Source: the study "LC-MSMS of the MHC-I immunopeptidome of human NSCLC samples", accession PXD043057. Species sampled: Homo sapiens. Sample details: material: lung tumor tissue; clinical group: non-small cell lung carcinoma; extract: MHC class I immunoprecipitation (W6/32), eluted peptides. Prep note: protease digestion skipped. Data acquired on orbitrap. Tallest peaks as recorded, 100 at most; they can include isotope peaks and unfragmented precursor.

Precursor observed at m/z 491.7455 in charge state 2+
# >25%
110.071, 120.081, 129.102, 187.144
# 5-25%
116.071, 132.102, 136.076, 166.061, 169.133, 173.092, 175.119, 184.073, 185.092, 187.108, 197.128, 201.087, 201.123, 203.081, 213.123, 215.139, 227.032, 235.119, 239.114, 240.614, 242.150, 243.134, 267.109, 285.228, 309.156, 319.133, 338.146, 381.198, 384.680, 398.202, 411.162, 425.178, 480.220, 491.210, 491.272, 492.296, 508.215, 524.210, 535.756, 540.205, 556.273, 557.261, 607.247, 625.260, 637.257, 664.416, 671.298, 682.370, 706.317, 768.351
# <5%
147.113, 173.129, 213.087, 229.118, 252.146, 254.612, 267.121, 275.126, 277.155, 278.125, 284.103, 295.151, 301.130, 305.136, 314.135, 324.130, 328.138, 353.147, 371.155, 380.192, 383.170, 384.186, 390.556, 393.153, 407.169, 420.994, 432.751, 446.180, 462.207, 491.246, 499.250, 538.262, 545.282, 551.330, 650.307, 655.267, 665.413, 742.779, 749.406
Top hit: TLPDGTHEL (confident)
Mods: none
Molecular formula: C42H67N11O16
Calculated monoisotopic mass: 981.4767 Da
Backbone bonds with an ion: 6 of 8
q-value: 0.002
From protein: Dedicator of cytokinesis protein 4 (DOCK4, Q8N1I0)
Position in protein: 517-525
Taxon: Homo sapiens
Order taken from the database: T1-L2, H7-E8
Fragment ions: 110.07 = immonium H, 132.10 = y1, 187.14 = a2, 197.13 = b2-18, 215.14 = b2, 243.13 = y2-18, 371.16 = int(PDGT), 380.19 = y3-18, 384.68 = y7(2+), 398.20 = y3, 411.16 = int(DGTH), 425.18 = int(GTHE), 499.25 = y4, 508.22 = int(PDGTH), 538.26 = y5-18, 556.27 = y5, 637.26 = int(PDGTHE), 671.30 = y6, 768.35 = y7